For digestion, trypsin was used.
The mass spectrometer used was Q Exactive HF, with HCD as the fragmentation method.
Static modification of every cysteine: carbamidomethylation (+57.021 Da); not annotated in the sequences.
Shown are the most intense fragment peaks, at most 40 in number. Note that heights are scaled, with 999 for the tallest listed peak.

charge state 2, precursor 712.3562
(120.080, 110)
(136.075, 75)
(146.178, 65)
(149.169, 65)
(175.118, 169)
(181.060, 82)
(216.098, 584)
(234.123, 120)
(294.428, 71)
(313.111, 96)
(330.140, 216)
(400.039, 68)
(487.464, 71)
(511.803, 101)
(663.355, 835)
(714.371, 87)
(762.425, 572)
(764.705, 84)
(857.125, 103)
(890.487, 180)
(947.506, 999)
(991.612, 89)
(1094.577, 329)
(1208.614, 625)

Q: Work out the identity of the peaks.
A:
imm(F) 120.080
y1 175.118
b2 216.098
b3-NH3 313.111
b3 330.140
y6 663.355
y7 762.425
y8 890.487
y9 947.506
y10 1094.577
y11 1208.614

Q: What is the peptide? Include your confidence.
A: SQNFGQVGNAFVR
Certainty: 99%

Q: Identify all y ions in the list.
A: y1, y6, y7, y8, y9, y10 and y11.

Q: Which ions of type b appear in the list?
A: b2 and b3.

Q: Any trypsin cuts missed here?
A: No site was missed.